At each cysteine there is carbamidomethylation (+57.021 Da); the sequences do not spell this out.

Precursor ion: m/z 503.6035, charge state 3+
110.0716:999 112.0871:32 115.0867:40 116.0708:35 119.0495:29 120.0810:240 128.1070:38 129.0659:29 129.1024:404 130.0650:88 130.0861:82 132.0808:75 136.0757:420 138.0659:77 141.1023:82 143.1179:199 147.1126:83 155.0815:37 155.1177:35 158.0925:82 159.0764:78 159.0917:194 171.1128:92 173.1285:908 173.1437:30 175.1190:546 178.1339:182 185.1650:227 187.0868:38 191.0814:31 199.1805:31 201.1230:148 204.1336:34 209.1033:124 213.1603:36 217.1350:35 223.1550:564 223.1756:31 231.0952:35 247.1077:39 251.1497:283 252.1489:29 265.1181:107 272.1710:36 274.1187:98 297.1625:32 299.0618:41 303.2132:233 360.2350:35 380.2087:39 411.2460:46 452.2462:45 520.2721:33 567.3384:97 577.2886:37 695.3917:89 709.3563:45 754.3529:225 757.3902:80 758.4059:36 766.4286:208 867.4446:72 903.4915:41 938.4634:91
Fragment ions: y1 175.1190; y3 411.2460; y5 567.3384; y6 695.3917; y7 766.4286; y8 903.4915; y8²⁺ 452.2462; b2 201.1230; y1-NH3 158.0925; a2 173.1285; internal HA 209.1033; internal LH-CO 223.1550; internal LH 251.1497; immonium H 110.0716; immonium R-NH3 112.0871; immonium Y 136.0757
Suggested sequence: TVEYLHAQGVVHR, confident
Monoisotopic mass: 1507.7896 Da
Precursor mass error: -0.6 ppm
Intensity explained: 54%
Cleavages seen: 7 of 12
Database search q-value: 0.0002
From protein: Ribosomal protein S6 kinase alpha-3 (RPS6KA3, P51812)
Species: Homo sapiens
Precursor neutral mass: 1507.789 Da
Residues the ladder does not order: T1-V2, E3-L5, G9-V10, V11-H12

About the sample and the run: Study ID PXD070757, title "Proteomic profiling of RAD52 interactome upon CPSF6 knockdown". The biological material was derived from Homo sapiens. The study maps proteins that co-purify with FLAG-tagged RAD52 in HEK293T cells and asks how the interactome changes when CPSF6 is depleted by shRNA. RAD52-FLAG pulldowns from CPSF6-knockdown and control-shRNA cells are compared, with an empty-vector FLAG pulldown as background control. Experimental condition: strain: HEK293T; material: cells; genotype: control shRNA; extract: anti-FLAG immunoprecipitation. The proteins were cleaved with trypsin. The mass spectrometer used was Q Exactive, with HCD as the fragmentation method.